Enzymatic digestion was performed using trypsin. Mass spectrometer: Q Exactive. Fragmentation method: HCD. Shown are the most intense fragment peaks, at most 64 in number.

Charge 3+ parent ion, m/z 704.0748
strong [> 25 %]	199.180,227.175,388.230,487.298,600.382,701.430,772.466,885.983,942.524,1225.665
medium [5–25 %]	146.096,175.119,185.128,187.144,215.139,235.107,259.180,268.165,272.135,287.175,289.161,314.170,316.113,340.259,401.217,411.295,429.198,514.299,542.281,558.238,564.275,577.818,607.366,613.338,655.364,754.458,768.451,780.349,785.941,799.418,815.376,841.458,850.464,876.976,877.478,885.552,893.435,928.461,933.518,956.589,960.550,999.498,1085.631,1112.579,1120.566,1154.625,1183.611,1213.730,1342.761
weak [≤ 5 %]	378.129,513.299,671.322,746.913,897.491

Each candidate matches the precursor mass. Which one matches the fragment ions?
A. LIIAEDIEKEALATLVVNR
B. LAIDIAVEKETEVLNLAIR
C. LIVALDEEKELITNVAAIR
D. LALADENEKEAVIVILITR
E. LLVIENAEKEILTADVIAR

Result: A, LIIAEDIEKEALATLVVNR. Matching the b and y ions to the spectrum gives 28 for A, 2 for B, 3 for C, 2 for D and 4 for E.

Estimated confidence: 99%
Ions assigned: 199.18 -> a(2), 487.30 -> y(4), 227.18 -> b(2), 942.52 -> y(17)(2+), 701.43 -> y(6), 772.47 -> y(7), 600.38 -> y(5), 388.23 -> y(3), 885.98 -> y(16)(2+), 1225.67 -> b(11), 885.55 -> y(8), 1085.63 -> y(10), 933.52 -> y(17)-18(2+), 956.59 -> y(9), 340.26 -> b(3), 577.82 -> b(10)(2+), 850.46 -> y(15)(2+), 1154.63 -> b(10), 877.48 -> y(16)-18(2+)+i, 429.20 -> IAED internal, 175.12 -> y(1), 185.13 -> IA internal, 289.16 -> y(2), 876.98 -> y(16)-18(2+), 785.94 -> y(14)(2+), 613.34 -> b(11)(2+), 1213.73 -> y(11), 655.36 -> b(6), 1342.76 -> y(12), 754.46 -> y(7)-18, 187.14 -> TL-28 internal, 607.37 -> y(11)(2+), 215.14 -> TL internal, 768.45 -> b(7), 411.30 -> b(4), 272.14 -> y(2)-17, 314.17 -> IAE internal, 316.11 -> AED internal, 841.46 -> y(15)-18(2+), 513.30 -> b(9)(2+), 746.91 -> b(14)-18(2+), 897.49 -> b(8)